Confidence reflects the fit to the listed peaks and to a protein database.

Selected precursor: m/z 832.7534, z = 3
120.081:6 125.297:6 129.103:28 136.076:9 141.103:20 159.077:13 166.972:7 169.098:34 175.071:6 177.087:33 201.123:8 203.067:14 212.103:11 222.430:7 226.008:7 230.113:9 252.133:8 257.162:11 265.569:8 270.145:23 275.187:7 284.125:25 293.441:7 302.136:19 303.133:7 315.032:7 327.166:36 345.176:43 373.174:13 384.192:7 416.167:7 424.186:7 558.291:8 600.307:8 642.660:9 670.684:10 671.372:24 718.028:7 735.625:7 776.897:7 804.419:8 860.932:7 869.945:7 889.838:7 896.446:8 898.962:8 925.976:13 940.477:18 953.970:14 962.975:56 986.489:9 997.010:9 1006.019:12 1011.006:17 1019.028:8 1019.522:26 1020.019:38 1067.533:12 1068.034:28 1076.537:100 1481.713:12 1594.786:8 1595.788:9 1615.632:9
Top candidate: DSVAGKLGPDGKVHTEFGEINPATG 0.90
Mods: none | Chemical formula: C108H170N30O38 | Mass error: +3.7 ppm | Matched intensity: 70% | Backbone bonds with an ion: 11 of 24 | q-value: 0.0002
Fragment matches: 177.087 (y2), 345.176 (y4), 203.067 (b2), 302.136 (b3), 373.174 (b4), 558.291 (b6), 671.372 (b7), 940.477 (b10), 869.945 (b17++), 962.975 (b19++), 1019.522 (b20++), 1076.537 (b21++), 159.077 (y2-H2O), 230.113 (y3-H2O), 327.166 (y4-H2O), 284.125 (b3-H2O), 860.932 (b17-H2O++), 953.970 (b19-H2O++), 1011.006 (b20-NH3++), 1067.533 (b21-H2O++), 1068.034 (b21-NH3++), 175.071 (a2), 141.103 (int PA-CO), 169.098 (int PA), 212.103 (int NP), 252.133 (int PAT-H2O), 257.162 (int AGK), 270.145 (int PAT), 384.192 (int NPAT), 120.081 (immonium F), 1020.019 (b20++ M+1)

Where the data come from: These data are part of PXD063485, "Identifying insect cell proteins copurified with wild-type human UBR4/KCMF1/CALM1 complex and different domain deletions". The analysed material came from Trichoplusia ni. The enzyme used for digestion was Asp-N. Data were collected with HCD fragmentation on Orbitrap Exploris 480.